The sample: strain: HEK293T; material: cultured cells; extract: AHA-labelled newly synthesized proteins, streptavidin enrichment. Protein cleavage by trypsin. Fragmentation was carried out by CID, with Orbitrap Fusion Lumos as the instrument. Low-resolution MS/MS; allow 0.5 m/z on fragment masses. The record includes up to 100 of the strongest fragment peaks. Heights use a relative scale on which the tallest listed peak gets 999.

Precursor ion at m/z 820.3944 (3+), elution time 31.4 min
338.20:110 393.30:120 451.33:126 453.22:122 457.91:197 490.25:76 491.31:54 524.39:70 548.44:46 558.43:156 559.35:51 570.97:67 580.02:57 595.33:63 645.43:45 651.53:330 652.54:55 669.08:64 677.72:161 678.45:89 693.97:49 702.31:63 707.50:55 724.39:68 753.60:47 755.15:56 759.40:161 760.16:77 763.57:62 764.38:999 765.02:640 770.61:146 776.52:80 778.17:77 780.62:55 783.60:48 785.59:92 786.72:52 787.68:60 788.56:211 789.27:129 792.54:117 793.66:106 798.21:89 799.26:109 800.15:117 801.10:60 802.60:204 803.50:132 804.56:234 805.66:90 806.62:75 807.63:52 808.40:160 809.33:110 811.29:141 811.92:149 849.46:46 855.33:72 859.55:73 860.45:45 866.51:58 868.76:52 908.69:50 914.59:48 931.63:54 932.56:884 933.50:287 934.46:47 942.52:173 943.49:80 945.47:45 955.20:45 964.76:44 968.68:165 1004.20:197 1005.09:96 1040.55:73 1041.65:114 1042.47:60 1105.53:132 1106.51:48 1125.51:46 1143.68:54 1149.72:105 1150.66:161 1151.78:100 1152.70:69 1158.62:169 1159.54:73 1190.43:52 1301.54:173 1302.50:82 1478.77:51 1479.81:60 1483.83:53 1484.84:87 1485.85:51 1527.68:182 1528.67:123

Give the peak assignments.
y2 +YR at 338.20, y3 +D at 453.22, y4 +A at 524.39, y5 +A at 595.33, y6 +E at 724.39, y7 +M at 855.33, y8 +S at 942.52, y9 +Y at 1105.53, y11 +PV at 1301.54, y11²⁺ at 651.53, y13 +PE at 1527.68, y13²⁺ at 764.38, b3 +[+304.2071]-GPV at 558.43, b4 +S at 645.43, b7 +GTE at 932.56, b9 +PE at 1158.62, b12²⁺ +PVY at 759.40, b16²⁺ at 968.68, b17²⁺ +A at 1004.20, b6-H2O at 785.59, b7-H2O at 914.59, b3 iso1 at 559.35, b6-H2O iso1 at 786.72, b7 iso1 at 933.50, y8 iso1 at 943.49, y9 iso1 at 1106.51, b9 iso1 at 1159.54, y11 iso1 at 1302.50, y13 iso1 at 1528.67

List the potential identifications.
[+304.2071]-GPVSGTEPEPVYSMEAADYR, secure

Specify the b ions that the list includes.
b3, b4, b7, b9, b12, b16 and b17.

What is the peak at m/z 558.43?
It is b3 at m/z 558.43: the first 3 residues (GPV), charge 1+.

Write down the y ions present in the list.
y2, y3, y4, y5, y6, y7, y8, y9, y11 and y13.

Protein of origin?
Src substrate cortactin (CTTN, Q14247), residues 435 to 454.